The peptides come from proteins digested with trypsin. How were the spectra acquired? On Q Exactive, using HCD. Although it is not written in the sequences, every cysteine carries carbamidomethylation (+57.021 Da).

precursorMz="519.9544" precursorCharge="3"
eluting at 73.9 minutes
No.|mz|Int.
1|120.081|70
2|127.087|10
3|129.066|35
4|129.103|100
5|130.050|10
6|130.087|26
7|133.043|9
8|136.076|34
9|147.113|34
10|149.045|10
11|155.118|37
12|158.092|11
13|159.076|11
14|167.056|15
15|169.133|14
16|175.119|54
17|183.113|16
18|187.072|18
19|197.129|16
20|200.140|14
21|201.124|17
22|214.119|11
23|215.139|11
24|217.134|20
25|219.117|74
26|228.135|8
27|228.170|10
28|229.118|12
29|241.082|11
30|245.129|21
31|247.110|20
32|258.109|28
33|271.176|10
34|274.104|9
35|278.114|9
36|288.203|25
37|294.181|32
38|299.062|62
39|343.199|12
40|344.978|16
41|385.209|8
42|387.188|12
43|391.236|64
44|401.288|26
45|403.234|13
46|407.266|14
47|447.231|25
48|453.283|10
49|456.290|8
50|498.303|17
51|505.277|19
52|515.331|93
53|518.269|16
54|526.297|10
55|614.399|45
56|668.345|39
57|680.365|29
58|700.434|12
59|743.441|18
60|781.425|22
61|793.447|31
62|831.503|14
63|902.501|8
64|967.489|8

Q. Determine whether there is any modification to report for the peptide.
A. Nope.

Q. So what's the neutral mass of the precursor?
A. The neutral mass is 1556.841 Da, from (m/z − 1.00728) × 3.

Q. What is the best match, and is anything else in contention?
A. VKDLTEEEVNLLR (confidence 99%)

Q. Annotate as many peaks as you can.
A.
y1-NH3: 158.092
y1: 175.119
b2: 228.170
y2-NH3: 271.176
y2: 288.203
b3: 343.199
y3: 401.288
y4-NH3: 498.303
y4: 515.331
y5: 614.399
y6: 743.441

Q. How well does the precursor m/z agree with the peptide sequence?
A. The calculated value is m/z 519.9543, and the resulting error is +0.2 ppm.

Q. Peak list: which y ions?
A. y1, y2, y3, y4, y5 and y6.